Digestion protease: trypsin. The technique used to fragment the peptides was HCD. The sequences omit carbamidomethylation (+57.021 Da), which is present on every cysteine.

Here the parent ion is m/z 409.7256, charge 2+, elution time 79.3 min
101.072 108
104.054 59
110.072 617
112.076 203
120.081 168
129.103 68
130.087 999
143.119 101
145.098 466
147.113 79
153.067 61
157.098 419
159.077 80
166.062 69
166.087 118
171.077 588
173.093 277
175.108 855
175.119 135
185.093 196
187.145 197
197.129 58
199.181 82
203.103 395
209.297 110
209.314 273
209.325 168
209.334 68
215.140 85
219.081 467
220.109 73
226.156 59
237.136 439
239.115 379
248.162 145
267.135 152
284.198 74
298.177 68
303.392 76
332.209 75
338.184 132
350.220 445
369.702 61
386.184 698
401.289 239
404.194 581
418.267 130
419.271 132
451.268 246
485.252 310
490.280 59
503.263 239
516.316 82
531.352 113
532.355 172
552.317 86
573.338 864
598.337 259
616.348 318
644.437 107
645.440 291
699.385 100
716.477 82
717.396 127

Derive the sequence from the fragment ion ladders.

Precursor m/z 409.7256, charge 2+, neutral mass 817.437 Da.

The y-ion series, read from the C-terminus, with a start of 19.018 (water plus a proton):
y1 166.087: +147.069 = F
y2 267.135: +101.048 = T
y3 404.194: +137.059 = H
y4 503.263: +99.069 = V
y5 616.348: +113.085 = L/I
y6 717.396: +101.048 = T
Step from the final y ion to the whole peptide (MH+): 101.05 = T

The b ladder begins at 1.007 (a proton) and is read from the N-terminus:
b2 203.103: +202.096 = maybe A + M, or T + T; order not shown
b 552.317: +349.214 = a gap of unknown composition
Difference between MH+ less water and the last b ion: 248.12 = maybe F + T; order not shown

Record: peptide TTLVHTF, matched; mass 817.433 Da, calculated. Telling L from I takes more than these masses.

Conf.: 0.99
Fragment assignments: 110.072 (imm. H), 120.081 (imm. F), 166.087 (y1), 175.108 (a2), 185.093 (b2-H2O), 203.103 (b2), 267.135 (y2), 298.177 (b3-H2O), 338.184 (internal VHT), 350.220 (internal LVH), 386.184 (y3-H2O), 404.194 (y3), 451.268 (internal TLVH), 485.252 (y4-H2O), 503.263 (y4), 552.317 (b5), 598.337 (y5-H2O), 616.348 (y5), 699.385 (y6-H2O), 717.396 (y6)